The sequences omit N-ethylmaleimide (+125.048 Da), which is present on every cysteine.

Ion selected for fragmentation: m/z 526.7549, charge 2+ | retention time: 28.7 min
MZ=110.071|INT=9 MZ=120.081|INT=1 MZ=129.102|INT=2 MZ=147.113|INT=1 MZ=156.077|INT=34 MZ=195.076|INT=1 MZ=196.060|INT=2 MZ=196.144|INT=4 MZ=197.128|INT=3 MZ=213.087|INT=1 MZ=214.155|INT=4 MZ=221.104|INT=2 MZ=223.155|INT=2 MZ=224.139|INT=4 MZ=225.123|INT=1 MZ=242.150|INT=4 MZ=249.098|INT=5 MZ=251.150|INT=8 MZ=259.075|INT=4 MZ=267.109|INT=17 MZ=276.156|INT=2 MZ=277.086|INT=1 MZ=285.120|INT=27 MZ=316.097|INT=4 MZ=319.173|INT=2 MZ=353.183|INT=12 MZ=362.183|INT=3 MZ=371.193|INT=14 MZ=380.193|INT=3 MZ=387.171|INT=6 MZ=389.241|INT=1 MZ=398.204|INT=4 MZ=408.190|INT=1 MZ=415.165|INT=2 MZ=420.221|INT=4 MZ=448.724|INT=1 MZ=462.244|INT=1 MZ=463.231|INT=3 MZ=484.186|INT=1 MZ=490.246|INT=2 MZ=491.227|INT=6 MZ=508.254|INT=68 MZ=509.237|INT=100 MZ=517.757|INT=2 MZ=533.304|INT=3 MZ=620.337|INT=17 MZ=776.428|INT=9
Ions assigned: {"213.087": "b2-CH4SO", "259.075": "b2-H2O", "277.086": "b2", "316.097": "b3-H2O", "319.173": "y3", "415.165": "b4-H2O", "420.221": "y4", "533.304": "y5", "620.337": "y6", "776.428": "y8"}
Likeliest peptide: EM(+15.99)GVSLTGSR
Confidence in the match: 90%
Molecular formula: C41H73N13O17S | Precursor error: -1.5 ppm | Matched intensity: 12% | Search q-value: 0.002 | Order not shown by the fragments: E1-M2, G3-V4, G8-R10

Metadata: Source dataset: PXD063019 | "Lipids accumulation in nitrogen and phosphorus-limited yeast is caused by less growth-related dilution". Species listed for the study: Yarrowia lipolytica and Rhodotorula toruloides. Experimental condition: strain: IFO0880; material: cells; method: label-free data-dependent acquisition, Orbitrap Fusion Lumos. The proteins underwent trypsin digestion. The spectra were recorded with HCD fragmentation.